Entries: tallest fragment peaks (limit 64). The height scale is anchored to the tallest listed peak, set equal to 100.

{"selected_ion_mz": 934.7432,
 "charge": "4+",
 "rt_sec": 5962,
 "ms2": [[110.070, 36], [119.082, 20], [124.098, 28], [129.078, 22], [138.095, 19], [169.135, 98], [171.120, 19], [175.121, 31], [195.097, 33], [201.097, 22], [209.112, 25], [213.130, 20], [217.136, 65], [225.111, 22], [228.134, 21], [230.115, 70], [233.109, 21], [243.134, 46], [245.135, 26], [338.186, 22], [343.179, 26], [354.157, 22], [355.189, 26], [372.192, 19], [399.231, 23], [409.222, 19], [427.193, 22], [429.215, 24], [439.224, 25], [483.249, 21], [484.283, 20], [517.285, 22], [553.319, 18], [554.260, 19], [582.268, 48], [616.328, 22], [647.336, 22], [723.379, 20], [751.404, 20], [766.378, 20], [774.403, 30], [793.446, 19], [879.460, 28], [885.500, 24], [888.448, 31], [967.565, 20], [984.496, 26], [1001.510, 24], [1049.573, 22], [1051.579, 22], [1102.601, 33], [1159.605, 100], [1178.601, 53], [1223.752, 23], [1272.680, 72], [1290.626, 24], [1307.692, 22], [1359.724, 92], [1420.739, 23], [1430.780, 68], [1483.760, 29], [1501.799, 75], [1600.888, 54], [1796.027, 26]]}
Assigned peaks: 175.121 = y1 +R, 774.403 = y6, 888.448 = y7 +N, 1102.601 = y9 +TL, 1159.605 = y10 +G, 1272.680 = y11 +I, 1359.724 = y12 +S, 1430.780 = y13 +A, 1501.799 = y14 +A, 751.404 = y14 2+, 1600.888 = y15 +V, 245.135 = b2 +LM, 372.192 = y3-NH3, 984.496 = y8-NH3, 1483.760 = y14-H2O, 217.136 = a2, 230.115 = int AAS, 409.222 = int AIHS, 110.070 = imm H
Candidate: LMTQLEEAVLAIHSEVEIEVAASIGTLNKEQVDR, probability 0.90
Formula: C161H271N43O56S
Monoisotopic mass: 3734.9401 Da
Mass error: +1.0 ppm
Share of listed intensity explained: 43%
Bond coverage: 11 of 33
From protein: Biotin synthase (bioB, P46396)
Organism: Corynebacterium glutamicum
Measured neutral mass: 3734.944 Da

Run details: Sample: Corynebacterium glutamicum ATCC 13032. Experimental condition: strain: ATCC 13032; genotype: wild type; material: cells; medium: glucose minimal medium; time: late exponential phase; treatment: regular iron; dose: 36 µM iron. The peptides result from digestion with trypsin. The mass spectrometer used for acquisition was TripleTOF 6600.